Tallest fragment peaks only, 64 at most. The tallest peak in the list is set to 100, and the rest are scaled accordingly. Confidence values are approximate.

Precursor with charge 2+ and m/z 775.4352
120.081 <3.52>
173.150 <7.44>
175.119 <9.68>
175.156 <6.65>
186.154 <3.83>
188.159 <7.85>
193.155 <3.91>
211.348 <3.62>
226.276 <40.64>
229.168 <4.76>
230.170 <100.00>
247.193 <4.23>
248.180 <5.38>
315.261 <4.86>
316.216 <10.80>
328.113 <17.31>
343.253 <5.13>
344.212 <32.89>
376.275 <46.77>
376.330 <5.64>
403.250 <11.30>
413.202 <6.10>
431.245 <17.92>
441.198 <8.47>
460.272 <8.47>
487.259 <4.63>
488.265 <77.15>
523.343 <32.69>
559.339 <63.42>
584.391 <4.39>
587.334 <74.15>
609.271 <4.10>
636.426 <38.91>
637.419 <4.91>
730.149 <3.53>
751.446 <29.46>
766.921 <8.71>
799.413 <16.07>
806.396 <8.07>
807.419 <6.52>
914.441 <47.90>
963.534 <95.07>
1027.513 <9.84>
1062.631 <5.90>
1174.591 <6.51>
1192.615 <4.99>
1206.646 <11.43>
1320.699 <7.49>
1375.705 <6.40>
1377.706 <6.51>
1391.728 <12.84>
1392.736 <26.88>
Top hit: (tmt)-NSGVPDDIFK(tmt), 0.99
Modified residues: a TMT 6/10/11-plex tag on the N-terminus and a TMT 6/10/11-plex tag on K10; Calculated monoisotopic mass: 1548.8554 Da; Share of listed intensity explained: 76%; Cleavages seen: 8 of 9; Observed mass: 1548.856 Da
Assigned peaks:
m/z 120.081: F immonium
m/z 230.170: intact tag
m/z 316.216: a1
m/z 328.113: int(PDD)
m/z 344.212: b1
m/z 376.275: y1
m/z 403.250: a2
m/z 431.245: b2
m/z 441.198: int(PDDI)
m/z 460.272: a3
m/z 488.265: b3
m/z 523.343: y2
m/z 559.339: a4
m/z 587.334: b4
m/z 636.426: y3
m/z 751.446: y4
m/z 766.921: precursor-NH3++
m/z 799.413: b6
m/z 914.441: b7
m/z 963.534: y6
m/z 1174.591: b9
m/z 1206.646: y9

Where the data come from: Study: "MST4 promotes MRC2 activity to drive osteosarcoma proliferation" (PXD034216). Sample: Homo sapiens. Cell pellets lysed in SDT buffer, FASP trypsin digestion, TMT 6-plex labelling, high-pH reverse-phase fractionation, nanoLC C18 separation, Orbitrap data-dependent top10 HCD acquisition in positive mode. Conditions of this sample: strain: SaOS-2; material: osteosarcoma cells; tmt mix: MST4 overexpression and empty vector control, three replicates each. Proteolysis: trypsin. Data were collected with HCD fragmentation on Orbitrap Fusion.